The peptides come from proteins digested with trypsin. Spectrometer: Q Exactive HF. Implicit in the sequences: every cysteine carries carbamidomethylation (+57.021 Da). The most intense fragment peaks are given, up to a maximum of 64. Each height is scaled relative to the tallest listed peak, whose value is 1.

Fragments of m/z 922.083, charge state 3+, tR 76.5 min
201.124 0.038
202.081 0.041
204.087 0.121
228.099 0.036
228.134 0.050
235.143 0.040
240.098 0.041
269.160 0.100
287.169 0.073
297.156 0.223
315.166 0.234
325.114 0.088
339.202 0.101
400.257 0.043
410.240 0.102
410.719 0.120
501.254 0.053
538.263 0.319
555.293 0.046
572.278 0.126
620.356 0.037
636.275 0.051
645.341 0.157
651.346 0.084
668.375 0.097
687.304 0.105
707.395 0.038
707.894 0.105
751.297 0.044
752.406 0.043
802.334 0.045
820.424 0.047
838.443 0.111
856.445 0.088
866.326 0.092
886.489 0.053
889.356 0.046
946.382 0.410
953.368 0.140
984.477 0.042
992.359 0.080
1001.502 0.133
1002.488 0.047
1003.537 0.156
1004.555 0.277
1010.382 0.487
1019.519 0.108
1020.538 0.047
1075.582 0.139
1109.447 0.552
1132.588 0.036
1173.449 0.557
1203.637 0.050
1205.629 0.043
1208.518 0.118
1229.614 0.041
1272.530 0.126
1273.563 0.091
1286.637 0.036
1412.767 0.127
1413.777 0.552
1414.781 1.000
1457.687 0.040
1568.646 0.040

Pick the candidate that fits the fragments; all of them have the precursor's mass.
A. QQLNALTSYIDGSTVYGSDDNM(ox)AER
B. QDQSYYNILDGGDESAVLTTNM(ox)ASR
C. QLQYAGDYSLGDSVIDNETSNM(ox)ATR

Answer: A

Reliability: 0.99
Identified fragments: 240.098 = b2-NH3 | 538.263 = b5-NH3 | 555.293 = b5 | 572.278 = y5-CH4SO | 636.275 = y5 | 651.346 = b6-NH3 | 668.375 = b6 | 687.304 = y6-CH4SO | 751.297 = y6 | 752.406 = b7-NH3 | 802.334 = y7-CH4SO | 838.443 = b8-H2O | 856.445 = b8 | 866.326 = y7 | 946.382 = y17-NH3 2+ | 953.368 = y8 | 992.359 = y9-H2O | 1001.502 = b9-H2O | 1002.488 = b9-NH3 | 1010.382 = y9 | 1019.519 = b9 | 1109.447 = y10-CH4SO | 1132.588 = b10 | 1173.449 = y10 | 1208.518 = y11-CH4SO | 1229.614 = b11-H2O | 1272.530 = y11 | 1286.637 = b12-H2O | 1568.646 = y15-CH4SO
Probably mixed in: GGSIIPLQAPEVTTTLSR (2+), giving 202.081 = b3 | 315.166 = b4 | 1003.537 = y9 | 1412.767 = y13